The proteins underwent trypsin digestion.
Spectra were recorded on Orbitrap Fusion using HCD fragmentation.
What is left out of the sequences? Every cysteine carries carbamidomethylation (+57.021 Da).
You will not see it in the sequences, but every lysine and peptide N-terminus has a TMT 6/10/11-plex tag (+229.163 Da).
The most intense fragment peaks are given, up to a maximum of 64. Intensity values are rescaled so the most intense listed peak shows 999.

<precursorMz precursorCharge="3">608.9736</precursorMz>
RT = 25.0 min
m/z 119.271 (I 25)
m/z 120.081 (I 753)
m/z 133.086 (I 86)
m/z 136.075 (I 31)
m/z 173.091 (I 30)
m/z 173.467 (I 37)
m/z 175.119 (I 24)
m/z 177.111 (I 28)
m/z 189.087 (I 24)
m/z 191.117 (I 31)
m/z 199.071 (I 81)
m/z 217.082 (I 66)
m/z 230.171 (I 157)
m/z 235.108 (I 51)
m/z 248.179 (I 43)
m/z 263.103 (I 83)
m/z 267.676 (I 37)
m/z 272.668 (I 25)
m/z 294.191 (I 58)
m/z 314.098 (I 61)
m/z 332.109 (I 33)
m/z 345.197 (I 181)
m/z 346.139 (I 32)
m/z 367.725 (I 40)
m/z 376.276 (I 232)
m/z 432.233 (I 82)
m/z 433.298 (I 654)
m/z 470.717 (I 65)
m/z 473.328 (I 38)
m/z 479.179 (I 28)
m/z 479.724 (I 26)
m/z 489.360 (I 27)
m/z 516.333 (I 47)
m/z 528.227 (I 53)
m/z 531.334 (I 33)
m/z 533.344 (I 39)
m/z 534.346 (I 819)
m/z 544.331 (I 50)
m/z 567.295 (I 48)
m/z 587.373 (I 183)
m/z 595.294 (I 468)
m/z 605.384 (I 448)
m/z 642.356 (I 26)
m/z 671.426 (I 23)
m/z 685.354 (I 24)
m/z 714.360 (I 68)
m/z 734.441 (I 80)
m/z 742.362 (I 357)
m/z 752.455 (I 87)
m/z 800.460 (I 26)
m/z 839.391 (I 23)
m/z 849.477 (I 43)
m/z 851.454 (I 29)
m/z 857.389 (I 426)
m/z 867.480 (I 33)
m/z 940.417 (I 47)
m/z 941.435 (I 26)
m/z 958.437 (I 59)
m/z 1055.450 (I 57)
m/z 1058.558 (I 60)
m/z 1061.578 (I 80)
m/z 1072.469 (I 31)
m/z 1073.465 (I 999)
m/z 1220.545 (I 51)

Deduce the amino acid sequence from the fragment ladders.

The 3+ precursor at m/z 608.9736 corresponds to a neutral mass of 1823.899 Da.

Here is the y series, read from the C-terminus and starting from water plus a proton (19.018):
y1 376.276: +357.258 = K(+229.16)
y2 433.298: +57.022 = G
y3 534.346: +101.048 = T
y4 605.384: +71.038 = A
y5 752.455: +147.071 = F
y6 867.480: +115.025 = D
Remainder from the last y ion to MH+: 957.43 = a gap, left open

b series | from N-terminus | start H+ (1.007):
b1 345.197: +344.190 = a gap consistent with D, after taking off the terminal +229.16
b2 432.233: +87.036 = S
b3 595.294: +163.061 = Y
b4 742.362: +147.068 = F
b5 857.389: +115.027 = D
b6 958.437: +101.048 = T
b7 1073.465: +115.028 = D

Together the steps give [gap 344.190]SYFDTDFATGK, with each open stretch written as its mass.

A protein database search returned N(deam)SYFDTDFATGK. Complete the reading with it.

Gap 344.190 -> (tmt)-N(deam) (344.190)
Whole peptide: calculated 1823.898 Da, measured 1823.899.

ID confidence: 0.99
Fragment annotation:
| m/z | ion |
|---|---|
| 120.08 | immonium F |
| 136.08 | immonium Y |
| 173.09 | int AT |
| 189.09 | int DT-CO |
| 199.07 | int DT-H2O |
| 217.08 | int DT |
| 230.17 | tag ion |
| 235.11 | int FD-CO |
| 263.10 | int FD |
| 267.68 | y3++ |
| 294.19 | y4-H2O++ |
| 314.10 | int DTD-H2O |
| 332.11 | int DTD |
| 345.20 | b1 |
| 367.73 | y5-H2O++ |
| 376.28 | y1 |
| 432.23 | b2 |
| 433.30 | y2 |
| 479.18 | int FDTD |
| 516.33 | y3-H2O |
| 534.35 | y3 |
| 567.30 | a3 |
| 587.37 | y4-H2O |
| 595.29 | b3 |
| 605.38 | y4 |
| 734.44 | y5-H2O |
| 742.36 | b4 |
| 752.46 | y5 |
| 849.48 | y6-H2O |
| 857.39 | b5 |
| 867.48 | y6 |
| 958.44 | b6 |
| 1055.45 | b7-H2O |
| 1073.47 | b7 |